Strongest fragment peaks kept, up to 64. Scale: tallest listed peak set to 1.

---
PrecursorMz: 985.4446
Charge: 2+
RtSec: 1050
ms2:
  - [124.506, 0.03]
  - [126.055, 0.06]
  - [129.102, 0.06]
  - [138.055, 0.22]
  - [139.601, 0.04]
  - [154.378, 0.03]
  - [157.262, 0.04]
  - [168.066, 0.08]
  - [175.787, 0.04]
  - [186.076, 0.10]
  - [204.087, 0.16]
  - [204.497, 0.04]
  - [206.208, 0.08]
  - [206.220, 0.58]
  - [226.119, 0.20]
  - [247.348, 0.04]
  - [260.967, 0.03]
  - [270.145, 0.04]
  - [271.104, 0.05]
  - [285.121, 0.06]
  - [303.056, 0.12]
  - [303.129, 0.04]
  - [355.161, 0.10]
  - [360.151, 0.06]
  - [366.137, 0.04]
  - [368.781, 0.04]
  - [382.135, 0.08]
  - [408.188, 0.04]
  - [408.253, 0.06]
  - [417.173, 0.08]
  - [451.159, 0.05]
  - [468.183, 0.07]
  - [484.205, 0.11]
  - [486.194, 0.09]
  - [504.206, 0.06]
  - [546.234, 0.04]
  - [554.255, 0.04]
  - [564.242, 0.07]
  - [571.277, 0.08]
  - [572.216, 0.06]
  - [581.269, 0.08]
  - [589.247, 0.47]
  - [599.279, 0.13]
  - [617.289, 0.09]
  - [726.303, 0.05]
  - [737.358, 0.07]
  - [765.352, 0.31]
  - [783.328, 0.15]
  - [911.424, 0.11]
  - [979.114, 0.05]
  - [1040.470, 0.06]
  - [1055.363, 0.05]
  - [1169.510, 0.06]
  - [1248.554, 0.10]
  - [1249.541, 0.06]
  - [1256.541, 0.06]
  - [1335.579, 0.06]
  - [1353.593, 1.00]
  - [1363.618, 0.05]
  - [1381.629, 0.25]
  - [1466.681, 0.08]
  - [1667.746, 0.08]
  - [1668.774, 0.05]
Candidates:
- SSQGGSLPSEEKGHPQEES 99%
Modified residues: none | Formula: C79H124N24O35 | Calculated mass: 1968.8661 Da | Precursor mass error: +4.3 ppm | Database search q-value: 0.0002 | Taxon: Homo sapiens | Observed mass: 1968.875 Da | Cleavage: one end was not made by the enzyme
Fragment matches: 1353.593: y12, 589.247: y5, 1381.629: b14, 226.119: internal PQ, 783.328: y7, 599.279: b7-H2O, 484.205: internal PQEE, 911.424: y8, 355.161: internal PQE, 617.289: b7, 486.194: b6-H2O, 1667.746: y16, 1466.681: y13, 417.173: b5, 1256.541: y11, 285.121: b3-H2O, 504.206: b6, 1335.579: y12-H2O, 360.151: b4, 572.216: y5-NH3, 1169.510: y10, 1040.470: y9, 726.303: y6, 1363.618: b14-H2O, 303.129: b3

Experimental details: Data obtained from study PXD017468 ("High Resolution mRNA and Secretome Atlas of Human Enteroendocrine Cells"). Taxon: Homo sapiens. The sample: material: organoid conditioned medium; treatment: forskolin; dose: 10 µM; time: 24 h secretion after 5 days differentiation; extract: 10 kDa filtrate, endogenous peptides. Proteins were subjected to digestion with trypsin. Instrument used: Q Exactive HF. Fragmentation used: HCD.